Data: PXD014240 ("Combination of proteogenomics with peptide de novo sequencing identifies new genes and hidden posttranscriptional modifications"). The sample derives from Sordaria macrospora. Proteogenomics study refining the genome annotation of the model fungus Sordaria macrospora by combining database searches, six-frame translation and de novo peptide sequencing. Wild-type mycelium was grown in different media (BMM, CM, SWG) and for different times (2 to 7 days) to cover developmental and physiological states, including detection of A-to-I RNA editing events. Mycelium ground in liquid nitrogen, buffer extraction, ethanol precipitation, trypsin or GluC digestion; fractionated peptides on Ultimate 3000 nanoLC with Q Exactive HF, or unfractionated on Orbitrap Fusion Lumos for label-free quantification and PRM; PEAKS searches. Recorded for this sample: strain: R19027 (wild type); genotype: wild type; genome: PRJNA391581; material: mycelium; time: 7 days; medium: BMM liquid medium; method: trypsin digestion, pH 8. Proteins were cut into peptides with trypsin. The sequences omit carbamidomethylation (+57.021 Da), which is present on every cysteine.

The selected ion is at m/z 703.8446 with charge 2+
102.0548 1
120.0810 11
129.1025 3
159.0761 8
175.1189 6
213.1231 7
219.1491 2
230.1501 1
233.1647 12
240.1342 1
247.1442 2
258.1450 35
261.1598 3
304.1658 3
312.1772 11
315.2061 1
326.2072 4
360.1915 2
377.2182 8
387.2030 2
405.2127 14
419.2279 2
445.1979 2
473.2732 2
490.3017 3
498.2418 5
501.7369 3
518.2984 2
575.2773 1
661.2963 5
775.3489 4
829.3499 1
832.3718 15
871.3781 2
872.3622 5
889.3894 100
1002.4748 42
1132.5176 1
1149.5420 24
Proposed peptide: TGVFIGGNYGEHR - 99%
PTMs: none
Formula: C62H91N19O19
Calculated monoisotopic mass: 1405.6739 Da
Bond coverage: 9 of 12
From protein: Polyketide synthase protein (SMACR_07685, A0A8S8ZY07)
Taxon: Sordaria macrospora
Measured neutral mass: 1405.675 Da
Marked peaks:
102.0548 → Imm-E
120.0810 → Imm-F
159.0761 → b2
175.1189 → y1
219.1491 → internal-VF-CO
230.1501 → a3
233.1647 → internal-FI-CO
240.1342 → b3-H2O
247.1442 → internal-VF
258.1450 → b3
261.1598 → internal-FI
304.1658 → internal-GVF
312.1772 → y2
377.2182 → a4
387.2030 → b4-H2O
405.2127 → b4
445.1979 → y8^2+
490.3017 → a5
498.2418 → y4
501.7369 → y9^2+
518.2984 → b5
575.2773 → y10^2+
775.3489 → y6
832.3718 → y7
871.3781 → y8-H2O
872.3622 → y8-NH3
889.3894 → y8
1002.4748 → y9
1132.5176 → y10-NH3
1149.5420 → y10